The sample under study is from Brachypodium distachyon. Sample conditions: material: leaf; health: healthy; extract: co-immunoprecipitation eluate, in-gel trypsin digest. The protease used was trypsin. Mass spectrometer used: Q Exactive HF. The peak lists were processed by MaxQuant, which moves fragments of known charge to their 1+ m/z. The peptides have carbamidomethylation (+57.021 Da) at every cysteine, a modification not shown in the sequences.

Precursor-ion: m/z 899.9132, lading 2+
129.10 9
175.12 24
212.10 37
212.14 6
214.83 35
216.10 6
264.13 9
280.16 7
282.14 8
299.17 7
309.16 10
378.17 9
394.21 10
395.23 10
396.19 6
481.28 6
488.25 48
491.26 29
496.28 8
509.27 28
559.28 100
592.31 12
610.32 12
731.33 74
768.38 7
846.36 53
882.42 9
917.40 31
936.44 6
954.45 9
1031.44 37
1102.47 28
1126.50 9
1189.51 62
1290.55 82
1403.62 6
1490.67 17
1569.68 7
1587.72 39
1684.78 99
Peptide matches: {"GGPPSLTSANAN(deam)GDAPSER": 0.99}
PTMs: deamidation on N12; Monoisotopic mass: 1797.8129 Da; Precursor mass error: -0.6 ppm; Bonds covered: 14 of 18; Source protein: Glutamate decarboxylase (LOC100831298, I1GNX4); Location: 453-471; Species: Brachypodium distachyon; Observed mass: 1797.812 Da; Residues the ladder does not order: G13-D14, P16-E18
Identified fragments: y1 at 175.12 | b3 at 212.10 | int PPS-H2O at 264.13 | int PPS at 282.14 | b4 at 309.16 | b5-H2O at 378.17 | int PPSL at 395.23 | b5 at 396.19 | a6 at 481.28 | y4 at 488.25 | b6-H2O at 491.26 | int PPSLT at 496.28 | b6 at 509.27 | y5 at 559.28 | b7-H2O at 592.31 | b7 at 610.32 | y7 at 731.33 | b9 at 768.38 | y8 at 846.36 | b10 at 882.42 | y9 at 917.40 | b11-NH3 at 936.44 | y10 at 1031.44 | y11 at 1102.47 | y12 at 1189.51 | y13 at 1290.55 | y15 at 1490.67 | y16 at 1587.72 | y17 at 1684.78